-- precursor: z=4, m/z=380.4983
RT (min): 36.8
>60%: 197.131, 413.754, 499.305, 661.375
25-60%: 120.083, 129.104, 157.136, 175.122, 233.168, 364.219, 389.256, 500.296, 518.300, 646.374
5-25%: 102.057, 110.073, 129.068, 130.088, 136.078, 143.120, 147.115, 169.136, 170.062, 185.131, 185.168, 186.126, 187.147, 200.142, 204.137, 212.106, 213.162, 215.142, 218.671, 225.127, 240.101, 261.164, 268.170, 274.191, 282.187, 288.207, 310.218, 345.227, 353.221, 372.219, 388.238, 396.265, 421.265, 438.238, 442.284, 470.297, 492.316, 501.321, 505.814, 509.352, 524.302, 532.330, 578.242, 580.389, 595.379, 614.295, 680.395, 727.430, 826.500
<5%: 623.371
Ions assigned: y1-H2O 129.104 | y1-NH3 130.088 | y1 147.115 | y2-H2O 186.126 | b2 200.142 | y2 204.137 | b6-NH3(2+) 282.187 | int. PVI 310.218 | y7(2+) 364.219 | b4 396.265 | y8(2+) 413.754 | y9(2+) 470.297 | y10(2+) 505.814 | b5 509.352 | b6 580.389 | y7 727.430 | y8 826.500
Shortlist:
* AKPVIAIVGRPNVGK - 0.99
Mods: none
Precursor mass error: +15.4 ppm
Precursor neutral mass: 1517.964 Da
Residues the ladder does not order: A1-K2, P3-V4, G9-V13
Probable co-eluting peptide: IFGPVAR, charge 2, m/z 380.23; its peaks: y1 175.122 | b2 261.164 | y3 345.227 | y4 442.284 | y5 499.305 | y6 646.374

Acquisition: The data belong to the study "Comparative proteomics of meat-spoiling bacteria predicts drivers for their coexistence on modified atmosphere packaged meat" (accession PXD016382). The sample: material: bacterial cells; medium: meat simulation medium; time: exponential growth phase. Proteolysis was carried out with trypsin. Fragmentation by HCD; spectra measured on Q Exactive HF-X.